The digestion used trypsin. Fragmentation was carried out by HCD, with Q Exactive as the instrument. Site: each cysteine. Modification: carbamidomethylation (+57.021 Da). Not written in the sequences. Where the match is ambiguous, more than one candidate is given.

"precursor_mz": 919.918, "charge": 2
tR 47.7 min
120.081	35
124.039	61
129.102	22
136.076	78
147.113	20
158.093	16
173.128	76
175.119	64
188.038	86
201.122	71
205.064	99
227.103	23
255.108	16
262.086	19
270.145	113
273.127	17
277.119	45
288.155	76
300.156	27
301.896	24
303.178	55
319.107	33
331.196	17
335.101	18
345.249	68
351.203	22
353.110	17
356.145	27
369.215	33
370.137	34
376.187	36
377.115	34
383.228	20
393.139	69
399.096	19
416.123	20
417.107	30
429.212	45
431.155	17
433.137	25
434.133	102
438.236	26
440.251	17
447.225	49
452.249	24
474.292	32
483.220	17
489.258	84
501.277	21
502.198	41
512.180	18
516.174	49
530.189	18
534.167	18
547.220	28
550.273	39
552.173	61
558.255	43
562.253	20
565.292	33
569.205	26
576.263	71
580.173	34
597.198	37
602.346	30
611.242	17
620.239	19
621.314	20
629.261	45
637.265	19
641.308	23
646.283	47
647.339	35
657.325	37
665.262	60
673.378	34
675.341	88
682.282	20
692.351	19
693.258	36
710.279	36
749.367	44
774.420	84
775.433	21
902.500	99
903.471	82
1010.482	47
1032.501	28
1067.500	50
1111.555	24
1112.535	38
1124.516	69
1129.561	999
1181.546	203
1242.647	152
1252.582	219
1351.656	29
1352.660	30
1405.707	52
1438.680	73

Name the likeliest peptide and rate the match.
GM[Oxidation]NDYLPEETALWQR (good, 90%)

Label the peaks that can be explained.
136.08 → imm Y
158.09 → y1-NH3
175.12 → y1
205.06 → b2
227.10 → int(PE)
255.11 → b3-CH4SO
262.09 → int(M[Oxidation]N)
303.18 → y2
319.11 → b3
356.15 → int(PEE)
370.14 → b4-CH4SO
377.12 → int(M[Oxidation]ND)
393.14 → int(NDY)
416.12 → b4-H2O
417.11 → b4-NH3
434.13 → b4
489.26 → y3
565.29 → y9(2+)
569.21 → a5
580.17 → b5-NH3
597.20 → b5
602.35 → y4
646.28 → b6-CH4SO
673.38 → y5
682.28 → a6
693.26 → b6-NH3
710.28 → b6
774.42 → y6
903.47 → y7
1032.50 → y8
1111.56 → y9-H2O
1112.54 → y9-NH3
1129.56 → y9
1242.65 → y10
1405.71 → y11

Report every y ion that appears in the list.
y1, y2, y3, y4, y5, y6, y7, y8, y9, y10 and y11.